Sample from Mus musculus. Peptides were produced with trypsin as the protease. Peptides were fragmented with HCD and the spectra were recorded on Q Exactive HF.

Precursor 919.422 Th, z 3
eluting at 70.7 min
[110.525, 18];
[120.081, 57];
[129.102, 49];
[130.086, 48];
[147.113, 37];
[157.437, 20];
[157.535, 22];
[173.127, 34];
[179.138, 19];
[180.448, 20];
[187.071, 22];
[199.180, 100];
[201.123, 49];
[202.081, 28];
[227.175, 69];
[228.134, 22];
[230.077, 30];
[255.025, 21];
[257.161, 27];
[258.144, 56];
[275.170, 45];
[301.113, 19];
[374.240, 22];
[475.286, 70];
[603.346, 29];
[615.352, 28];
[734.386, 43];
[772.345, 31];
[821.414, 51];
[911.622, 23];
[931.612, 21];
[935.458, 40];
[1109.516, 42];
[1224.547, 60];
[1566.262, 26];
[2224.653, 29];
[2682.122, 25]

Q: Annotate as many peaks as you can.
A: 147.113 [y1 +K]; 275.170 [y2 +Q]; 374.240 [y3 +V]; 475.286 [y4 +T]; 603.346 [y5 +Q]; 734.386 [y6 +M]; 821.414 [y7 +S]; 935.458 [y8 +N]; 1109.516 [y10 +SS]; 1224.547 [y11 +D]; 227.175 [b2 +LL]; 129.102 [y1-H2O]; 130.086 [y1-NH3]; 257.161 [y2-H2O]; 258.144 [y2-NH3]; 199.180 [a2]; 173.127 [int SL-CO]; 187.071 [int GE]; 201.123 [int SL]; 202.081 [int SN]; 228.134 [int LN]; 230.077 [int ND]; 301.113 [int NDA]; 120.081 [immonium F]

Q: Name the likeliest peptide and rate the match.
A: LLEDGEDFSLNDALDSSNSMQTVQK
Certainty: 0.99

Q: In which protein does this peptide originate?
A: Keratin, type I cytoskeletal 18 (Krt18, P05784), residues 376 to 400.

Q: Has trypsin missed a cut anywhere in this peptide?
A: None present.

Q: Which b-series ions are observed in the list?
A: b2.